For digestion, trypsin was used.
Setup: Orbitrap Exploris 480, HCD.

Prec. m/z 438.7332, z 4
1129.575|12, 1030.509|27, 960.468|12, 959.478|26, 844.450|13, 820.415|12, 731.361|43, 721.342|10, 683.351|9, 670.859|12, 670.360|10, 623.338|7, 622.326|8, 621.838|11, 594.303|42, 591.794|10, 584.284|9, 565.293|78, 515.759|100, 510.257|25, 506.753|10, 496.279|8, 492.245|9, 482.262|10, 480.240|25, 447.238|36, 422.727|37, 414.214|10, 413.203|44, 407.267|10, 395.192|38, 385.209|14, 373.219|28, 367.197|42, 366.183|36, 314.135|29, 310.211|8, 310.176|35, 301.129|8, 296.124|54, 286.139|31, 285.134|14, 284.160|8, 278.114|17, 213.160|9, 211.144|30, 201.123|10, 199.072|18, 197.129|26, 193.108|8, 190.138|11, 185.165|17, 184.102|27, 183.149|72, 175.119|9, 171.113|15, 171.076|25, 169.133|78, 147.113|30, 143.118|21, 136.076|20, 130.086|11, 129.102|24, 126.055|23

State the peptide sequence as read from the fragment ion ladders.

At charge 4+, a precursor m/z of 438.7332 gives a neutral mass of 1750.904 Da.

Here is the y series, read from the C-terminus and starting from water plus a proton (19.018):
y1 147.113: +128.095 = K
y2 310.176: +163.063 = Y
y3 447.238: +137.062 = H
y4 594.303: +147.065 = F
y5 731.361: +137.058 = H
y6 844.450: +113.089 = L/I
y7 959.478: +115.028 = D
y8 1030.509: +71.031 = A
y9 1129.575: +99.066 = V
Subtract the last y ion from the whole peptide (MH+): 622.34 = a stretch of undetermined residues

b ions, from the N-terminus, starting at a proton (1.007):
b ion 314.135: +313.128 = a stretch of undetermined residues
b ion 413.203: +99.068 = V
b ion 510.257: +97.054 = P
b ion 623.338: +113.081 = L/I

Result: [gap 313.128]VPLVADLHFHYK, incomplete where a mass is shown. Each L may be isoleucine.

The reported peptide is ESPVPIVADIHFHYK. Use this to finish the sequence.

313.128: ESP, 313.127 by calculation
Calculated mass 1750.904 Da; observed 1750.904 Da.

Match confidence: 99%
Ion assignments:
129.10  y1-H2O
130.09  y1-NH3
136.08  Y immonium
143.12  VA-CO internal
147.11  y1
169.13  PV-CO internal
171.11  VA internal
183.15  PI-CO internal
185.17  IV-CO internal
197.13  PV internal
199.07  b2-H2O
211.14  PI internal
213.16  IV internal
284.16  SPV internal
285.13  HF internal
286.14  a3
296.12  b3-H2O
301.13  HY internal
310.18  y2
310.21  VPI internal
314.14  b3
366.18  y5²⁺
385.21  a4
395.19  b4-H2O
407.27  PVPI internal
413.20  b4
414.21  y6-NH3²⁺
422.73  y6²⁺
447.24  y3
480.24  y7²⁺
482.26  a5
492.25  b5-H2O
496.28  PIVAD internal
506.75  y8-H2O²⁺
510.26  b5
515.76  y8²⁺
565.29  y9²⁺
594.30  y4
621.84  y10²⁺
623.34  b6
670.36  y11²⁺
670.86  y11²⁺+i
731.36  y5
844.45  y6
959.48  y7
1030.51  y8
1129.58  y9